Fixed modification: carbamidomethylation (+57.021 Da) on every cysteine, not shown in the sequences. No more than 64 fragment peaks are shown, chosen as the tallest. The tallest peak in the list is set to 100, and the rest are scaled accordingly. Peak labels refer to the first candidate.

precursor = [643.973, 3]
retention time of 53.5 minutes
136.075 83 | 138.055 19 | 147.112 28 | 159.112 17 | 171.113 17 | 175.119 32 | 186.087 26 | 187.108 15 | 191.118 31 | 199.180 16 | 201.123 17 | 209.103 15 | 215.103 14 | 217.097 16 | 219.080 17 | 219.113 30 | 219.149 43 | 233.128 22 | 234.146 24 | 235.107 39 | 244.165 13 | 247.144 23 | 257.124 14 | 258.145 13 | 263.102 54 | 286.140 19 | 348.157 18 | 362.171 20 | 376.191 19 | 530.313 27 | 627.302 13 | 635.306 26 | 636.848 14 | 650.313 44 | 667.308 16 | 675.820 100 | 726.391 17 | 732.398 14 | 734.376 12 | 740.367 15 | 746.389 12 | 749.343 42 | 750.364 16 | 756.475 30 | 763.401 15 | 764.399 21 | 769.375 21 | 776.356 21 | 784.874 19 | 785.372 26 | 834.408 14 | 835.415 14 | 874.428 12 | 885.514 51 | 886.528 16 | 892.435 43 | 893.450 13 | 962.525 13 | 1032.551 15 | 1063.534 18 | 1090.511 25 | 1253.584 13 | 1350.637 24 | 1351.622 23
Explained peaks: immonium Y 136.075, y1 147.112, y2 234.146, a2 235.107, b2 263.102, internal DVA 286.140, b3 362.171, y10++ 627.302, y11-NH3++ 667.308, y11++ 675.820, y12++ 749.343, y6 776.356, y13++ 784.874, y13++ isotope 785.372, y14++ 834.408, y9 1090.511, y10 1253.584, y11 1350.637
Best candidate: FDVAFPYGEKHEEFSK, probability 99%
Mods: none
Elemental formula: C91H124N20O27
Theoretical neutral mass: 1928.8945 Da
Bonds covered: 9 of 15
Taxon: Nasonia vitripennis

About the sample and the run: Source organism: Nasonia vitripennis. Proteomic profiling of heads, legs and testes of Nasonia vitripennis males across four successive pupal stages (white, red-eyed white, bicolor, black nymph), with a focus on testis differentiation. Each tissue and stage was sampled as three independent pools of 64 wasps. Digestion of the proteins employed trypsin. The instrument used was Q Exactive HF.